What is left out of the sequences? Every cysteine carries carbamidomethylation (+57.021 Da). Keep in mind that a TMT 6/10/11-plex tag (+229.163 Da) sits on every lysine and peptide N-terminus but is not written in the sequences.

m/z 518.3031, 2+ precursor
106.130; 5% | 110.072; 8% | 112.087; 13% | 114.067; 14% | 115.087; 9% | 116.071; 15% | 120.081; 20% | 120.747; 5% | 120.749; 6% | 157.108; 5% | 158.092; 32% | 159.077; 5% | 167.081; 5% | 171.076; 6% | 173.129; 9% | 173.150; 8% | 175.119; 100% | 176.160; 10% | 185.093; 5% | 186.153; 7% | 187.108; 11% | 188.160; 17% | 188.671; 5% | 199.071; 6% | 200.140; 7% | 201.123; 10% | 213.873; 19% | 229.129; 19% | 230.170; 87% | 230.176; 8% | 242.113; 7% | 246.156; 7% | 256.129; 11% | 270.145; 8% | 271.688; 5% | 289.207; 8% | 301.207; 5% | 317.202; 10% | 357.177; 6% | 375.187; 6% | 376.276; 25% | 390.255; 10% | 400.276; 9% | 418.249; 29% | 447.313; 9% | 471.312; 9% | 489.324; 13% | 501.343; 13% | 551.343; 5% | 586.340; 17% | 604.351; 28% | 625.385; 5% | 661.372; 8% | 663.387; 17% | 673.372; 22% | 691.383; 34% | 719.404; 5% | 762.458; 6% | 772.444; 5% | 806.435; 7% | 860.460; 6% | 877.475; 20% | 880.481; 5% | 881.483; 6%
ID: STVSSVAR
Estimated confidence: 0.99
Modifications: only the fixed ones
Formula: C40[13C]4H79N12[15N]O15
Calculated monoisotopic mass: 1034.5923 Da
Bonds covered: 6 of 7
Protein: Su(Var)2-HP2, isoform A (Su(var)2-HP2, A1Z9S6)
Residues: 3174-3181
Observed mass: 1034.592 Da
Ions assigned: 175.119 is y1; 246.156 is y2; 719.404 is y7; 317.202 is b1; 418.249 is b2; 604.351 is b4; 691.383 is b5; 157.108 is y1-H2O; 158.092 is y1-NH3; 229.129 is y2-NH3; 586.340 is b4-H2O; 673.372 is b5-H2O; 772.444 is b6-H2O; 289.207 is a1; 390.255 is a2; 489.324 is a3; 663.387 is a5; 375.187 is int. TVSS; 112.087 is R-NH3 immonium; 230.170 is cleaved tag

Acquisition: The sample derives from Drosophila melanogaster. Sample conditions: material: whole embryos; time: 3-5 h after egg laying (post-MZT); extract: iPOND streptavidin pull-down of EdU-labelled nascent chromatin; multiplexed conditions: EdU pulse and thymidine chase replicates. Proteolytic enzyme: trypsin. Fragmentation = HCD.